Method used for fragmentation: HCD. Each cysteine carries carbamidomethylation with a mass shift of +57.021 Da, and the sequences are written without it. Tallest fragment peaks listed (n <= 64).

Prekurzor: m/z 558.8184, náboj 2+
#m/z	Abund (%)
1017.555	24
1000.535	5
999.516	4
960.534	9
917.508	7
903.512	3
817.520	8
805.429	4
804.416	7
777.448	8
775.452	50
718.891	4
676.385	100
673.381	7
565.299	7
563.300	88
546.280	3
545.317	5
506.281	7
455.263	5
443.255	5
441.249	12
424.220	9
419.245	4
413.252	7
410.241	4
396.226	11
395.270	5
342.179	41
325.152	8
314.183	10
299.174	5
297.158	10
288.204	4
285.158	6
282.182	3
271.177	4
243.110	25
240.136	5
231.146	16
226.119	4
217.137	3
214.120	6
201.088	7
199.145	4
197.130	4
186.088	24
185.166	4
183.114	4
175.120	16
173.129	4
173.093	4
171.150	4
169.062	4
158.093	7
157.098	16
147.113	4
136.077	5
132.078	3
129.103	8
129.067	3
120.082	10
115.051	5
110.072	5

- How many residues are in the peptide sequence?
  11 residues in total.

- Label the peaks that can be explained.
  676.385  y6
563.300  y5
775.452  y7
342.179  b4
243.110  int(GGQ)
186.088  int(GQ)
1017.555  y10
157.098  b2
175.120  y1
441.249  b5
314.183  a4
960.534  y9
424.220  b5-NH3
325.152  b4-NH3
129.103  a2
413.252  a5
158.093  y1-NH3
506.281  y4
285.158  int(GQV)
214.120  b3
443.255  y8-H2O++
1000.535  y10-NH3
115.051  int(GG)
419.245  y3
288.204  y2
271.177  y2-NH3
903.512  y8

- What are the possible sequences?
  VGGQVIGSMLR
Posterior probability: 0.99
Runners-up: nothing close